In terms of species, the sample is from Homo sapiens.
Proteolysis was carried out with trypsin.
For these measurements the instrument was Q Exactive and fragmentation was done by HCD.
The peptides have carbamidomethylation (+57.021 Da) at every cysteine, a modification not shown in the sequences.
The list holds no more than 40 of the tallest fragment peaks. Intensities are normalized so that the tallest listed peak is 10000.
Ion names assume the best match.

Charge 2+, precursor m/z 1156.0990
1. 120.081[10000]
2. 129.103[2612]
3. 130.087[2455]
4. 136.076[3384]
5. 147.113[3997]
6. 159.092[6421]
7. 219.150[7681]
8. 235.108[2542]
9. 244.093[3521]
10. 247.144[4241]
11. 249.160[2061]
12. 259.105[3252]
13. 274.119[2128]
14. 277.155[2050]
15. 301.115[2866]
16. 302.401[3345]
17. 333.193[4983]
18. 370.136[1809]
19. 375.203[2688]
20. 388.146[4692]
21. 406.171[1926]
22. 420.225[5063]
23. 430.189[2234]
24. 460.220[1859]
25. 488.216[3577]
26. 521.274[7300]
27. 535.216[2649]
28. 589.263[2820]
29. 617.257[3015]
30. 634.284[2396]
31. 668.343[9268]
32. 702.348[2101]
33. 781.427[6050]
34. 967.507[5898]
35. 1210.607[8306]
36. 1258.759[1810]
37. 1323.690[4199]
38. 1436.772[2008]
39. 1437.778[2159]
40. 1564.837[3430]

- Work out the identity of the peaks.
  y1 +K at 147.113, y2 +W at 333.193, y3 +S at 420.225, y4 +T at 521.274, y5 +F at 668.343, y6 +L at 781.427, y7 +W at 967.507, y9 +GW at 1210.607, y10 +L at 1323.690, y11 +L at 1436.772, y13 +GA at 1564.837, b2 +VF at 247.144, b6 at 634.284, y1-H2O at 129.103, y1-NH3 at 130.087, b5-NH3 at 488.216, b6-NH3 at 617.257, a2 at 219.150, internal FS at 235.108, internal NE at 244.093, internal SGN at 259.105, internal SW at 274.119, internal GNE at 301.115, internal SGNE at 388.146, internal FSGN at 406.171, internal GWW at 430.189, F immonium at 120.081, W immonium at 159.092, y11 iso1 at 1437.778

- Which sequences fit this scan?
  VFSGNELGALLGWWLFTSWK
Probability correct: 0.99

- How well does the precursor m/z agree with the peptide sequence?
  Theoretical m/z 1156.0991; mass error -0.1 ppm.